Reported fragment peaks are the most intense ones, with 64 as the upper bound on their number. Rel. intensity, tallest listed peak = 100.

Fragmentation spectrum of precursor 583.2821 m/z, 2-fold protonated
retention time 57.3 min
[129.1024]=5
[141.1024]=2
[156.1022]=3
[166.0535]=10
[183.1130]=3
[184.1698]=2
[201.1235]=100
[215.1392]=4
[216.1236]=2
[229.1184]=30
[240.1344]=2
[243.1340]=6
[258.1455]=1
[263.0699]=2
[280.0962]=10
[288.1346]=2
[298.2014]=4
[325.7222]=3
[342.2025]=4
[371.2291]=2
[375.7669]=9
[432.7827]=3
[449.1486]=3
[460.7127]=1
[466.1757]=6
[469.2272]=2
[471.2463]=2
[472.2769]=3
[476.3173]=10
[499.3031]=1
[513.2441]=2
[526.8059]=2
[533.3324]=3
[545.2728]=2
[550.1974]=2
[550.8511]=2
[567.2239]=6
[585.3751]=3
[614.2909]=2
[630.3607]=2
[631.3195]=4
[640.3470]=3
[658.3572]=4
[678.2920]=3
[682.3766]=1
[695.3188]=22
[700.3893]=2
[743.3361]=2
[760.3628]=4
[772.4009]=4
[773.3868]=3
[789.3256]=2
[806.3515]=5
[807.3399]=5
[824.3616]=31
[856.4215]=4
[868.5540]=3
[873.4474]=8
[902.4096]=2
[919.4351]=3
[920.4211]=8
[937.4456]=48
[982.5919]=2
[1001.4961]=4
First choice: DILEKTWNM(ox) (confidence 99%)
Source protein: Threonine synthase-like 1 (THNSL1, Q8IYQ7); Protein positions: 89-97; Taxon: Homo sapiens; Measured neutral mass: 1164.550 Da
Fragment assignments: y1 = 166.0535 | a2 = 201.1235 | internal LE-CO = 215.1392 | b2 = 229.1184 | internal EK-H2O = 240.1344 | internal LE = 243.1340 | internal EK = 258.1455 | y2-NH3 = 263.0699 | y2 = 280.0962 | internal TW = 288.1346 | b3 = 342.2025 | internal LEK = 371.2291 | y3-NH3 = 449.1486 | y7-NH3^2 = 460.7127 | y3 = 466.1757 | y7^2 = 469.2272 | b4 = 471.2463 | internal LEKT = 472.2769 | internal EKTW = 545.2728 | y4-NH3 = 550.1974 | y4 = 567.2239 | y5-CH4SO = 631.3195 | y5-NH3 = 678.2920 | b6-H2O = 682.3766 | y5 = 695.3188 | b6 = 700.3893 | y6-CH4SO = 760.3628 | y6-H2O = 806.3515 | y6-NH3 = 807.3399 | y6 = 824.3616 | y7-CH4SO = 873.4474 | y7-H2O = 919.4351 | y7-NH3 = 920.4211 | y7 = 937.4456

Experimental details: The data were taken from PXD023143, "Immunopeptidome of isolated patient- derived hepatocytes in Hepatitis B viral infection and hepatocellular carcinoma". Species of origin: Homo sapiens. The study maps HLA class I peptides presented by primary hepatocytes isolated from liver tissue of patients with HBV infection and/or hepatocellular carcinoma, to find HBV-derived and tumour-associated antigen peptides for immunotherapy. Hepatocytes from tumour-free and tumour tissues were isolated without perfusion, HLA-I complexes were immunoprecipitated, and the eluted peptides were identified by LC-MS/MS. Recorded for this sample: extract: HLA-I bound peptides (immunoprecipitation). Take into account that no protease digestion was applied to these peptides. Note that the data were acquired on Orbitrap Fusion Lumos with HCD fragmentation.